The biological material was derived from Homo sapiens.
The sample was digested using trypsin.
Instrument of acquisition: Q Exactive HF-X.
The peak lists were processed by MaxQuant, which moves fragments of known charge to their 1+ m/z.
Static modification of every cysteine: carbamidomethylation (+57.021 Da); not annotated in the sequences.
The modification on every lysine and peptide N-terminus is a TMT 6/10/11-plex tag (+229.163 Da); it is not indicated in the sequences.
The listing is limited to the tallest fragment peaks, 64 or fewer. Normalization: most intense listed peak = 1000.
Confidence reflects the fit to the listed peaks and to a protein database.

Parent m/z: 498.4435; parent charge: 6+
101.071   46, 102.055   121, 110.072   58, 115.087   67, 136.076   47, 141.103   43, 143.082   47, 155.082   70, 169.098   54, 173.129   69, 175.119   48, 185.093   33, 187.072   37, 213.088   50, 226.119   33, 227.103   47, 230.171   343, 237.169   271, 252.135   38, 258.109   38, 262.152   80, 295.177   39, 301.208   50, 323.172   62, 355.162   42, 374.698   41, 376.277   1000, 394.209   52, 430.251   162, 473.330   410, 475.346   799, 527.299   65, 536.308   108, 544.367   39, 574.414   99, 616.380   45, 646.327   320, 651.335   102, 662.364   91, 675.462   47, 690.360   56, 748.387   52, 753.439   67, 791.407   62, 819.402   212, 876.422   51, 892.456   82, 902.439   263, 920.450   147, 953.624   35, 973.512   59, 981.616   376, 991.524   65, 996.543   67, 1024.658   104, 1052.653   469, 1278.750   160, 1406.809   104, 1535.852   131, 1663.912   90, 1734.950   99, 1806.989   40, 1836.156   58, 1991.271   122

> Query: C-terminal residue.
That is lysine (K).

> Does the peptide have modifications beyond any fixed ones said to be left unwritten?
Modifications to report: none.

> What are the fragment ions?
376.277  y(1)+ +K
473.330  y(2)+ +P
237.169  y(2)++
544.367  y(3)+ +A
301.208  b(1)+ +A
430.251  b(2)+ +E
527.299  b(3)+ +P
981.616  b(5)+ +PK
1052.653  b(6)+ +A
1278.750  b(8)+ +PE
1406.809  b(9)+ +Q
1535.852  b(10)+ +E
1663.912  b(11)+ +Q
1734.950  b(12)+ +A
953.624  a(5)+
1024.658  a(6)+
115.087  AA-CO internal
141.103  AP-CO internal
143.082  AA internal
155.082  PG internal
169.098  AP internal
187.072  GE internal
226.119  APG internal
227.103  EP internal
252.135  PGP internal
258.109  EQ internal
323.172  APGP internal
355.162  PEQ internal
394.209  PGPAA internal
101.071  Imm-Q
102.055  Imm-E
230.171  cleaved tag

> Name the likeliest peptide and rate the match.
AEPPKAPEQEQAAPGPAAGGEAPK
Est. probability: 0.99

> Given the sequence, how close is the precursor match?
The m/z calculates to 498.4435, so the error is -0.1 ppm.